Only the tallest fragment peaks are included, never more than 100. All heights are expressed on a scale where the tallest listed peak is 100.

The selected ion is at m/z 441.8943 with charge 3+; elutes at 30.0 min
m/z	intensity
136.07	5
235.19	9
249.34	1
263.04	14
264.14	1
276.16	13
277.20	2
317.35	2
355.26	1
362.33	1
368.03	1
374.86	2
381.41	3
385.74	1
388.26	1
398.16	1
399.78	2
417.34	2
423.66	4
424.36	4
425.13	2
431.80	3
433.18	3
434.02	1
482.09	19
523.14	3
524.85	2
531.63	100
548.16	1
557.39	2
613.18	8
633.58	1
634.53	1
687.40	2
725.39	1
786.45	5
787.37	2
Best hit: VYVTLGHYDTR
Confidence: 99%
PTMs: none | Formula: C60H90N16O18 | Share of listed intensity explained: 76% | Bonds covered: 6 of 10 | Observed mass: 1322.661 Da
Peak identities: {"136.07": "imm. Y", "235.19": "a(2)", "263.04": "b(2)", "276.16": "y(2)", "317.35": "b(6)²⁺", "374.86": "y(6)²⁺", "482.09": "y(8)²⁺", "531.63": "y(9)²⁺", "613.18": "y(10)²⁺"}

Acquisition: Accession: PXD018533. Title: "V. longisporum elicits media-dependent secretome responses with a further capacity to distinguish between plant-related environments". The sample was obtained from Verticillium longisporum. Experimental condition: strain: Vl43; material: culture supernatant (exoproteome); medium: simulated xylem medium; time: 4 days in test medium after 4 days pre-culture. Digestion protease: trypsin. Fragmentation: CID; instrument: LTQ Orbitrap Velos. The fragment scans are low resolution (about ±0.5 m/z).